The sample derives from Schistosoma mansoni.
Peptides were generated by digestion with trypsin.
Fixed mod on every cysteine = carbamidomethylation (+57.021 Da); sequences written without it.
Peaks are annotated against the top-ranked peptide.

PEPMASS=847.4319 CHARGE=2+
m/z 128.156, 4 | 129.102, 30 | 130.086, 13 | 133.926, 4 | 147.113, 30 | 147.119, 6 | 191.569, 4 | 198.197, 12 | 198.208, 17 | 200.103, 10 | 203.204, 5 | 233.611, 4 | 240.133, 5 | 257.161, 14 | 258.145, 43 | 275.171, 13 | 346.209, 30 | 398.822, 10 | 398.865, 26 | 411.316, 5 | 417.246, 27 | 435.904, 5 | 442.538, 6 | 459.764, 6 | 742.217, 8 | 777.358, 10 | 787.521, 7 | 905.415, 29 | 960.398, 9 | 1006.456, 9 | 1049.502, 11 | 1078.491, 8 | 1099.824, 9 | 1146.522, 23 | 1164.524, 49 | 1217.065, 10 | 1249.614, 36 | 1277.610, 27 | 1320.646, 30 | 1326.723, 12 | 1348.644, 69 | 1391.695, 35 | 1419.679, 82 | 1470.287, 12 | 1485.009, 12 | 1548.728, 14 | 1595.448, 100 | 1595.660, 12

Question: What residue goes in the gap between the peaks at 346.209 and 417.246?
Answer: Subtraction gives 71.037, which matches the residue mass of alanine (A) (71.037).

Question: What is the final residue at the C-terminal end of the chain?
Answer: K (lysine).

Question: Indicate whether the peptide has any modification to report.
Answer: None to report.

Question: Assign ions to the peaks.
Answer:
  147.11 y(1) +K
  275.17 y(2) +Q
  346.21 y(3) +A
  417.25 y(4) +A
  777.36 b(7)
  905.42 b(8) +Q
  1006.46 b(9) +T
  1164.52 b(11) +AS
  1277.61 b(12) +L
  1348.64 b(13) +A
  1419.68 b(14) +A
  129.10 y(1)-H2O
  130.09 y(1)-NH3
  257.16 y(2)-H2O
  258.15 y(2)-NH3
  1146.52 b(11)-H2O
  1249.61 a(12)
  1391.70 a(14)
  200.10 int. AQ

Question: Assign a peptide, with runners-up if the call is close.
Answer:
- RATEMSTQTASLAAQK [very strong]

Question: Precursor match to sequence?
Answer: The m/z should be 847.4305 in theory, so the error is +1.6 ppm.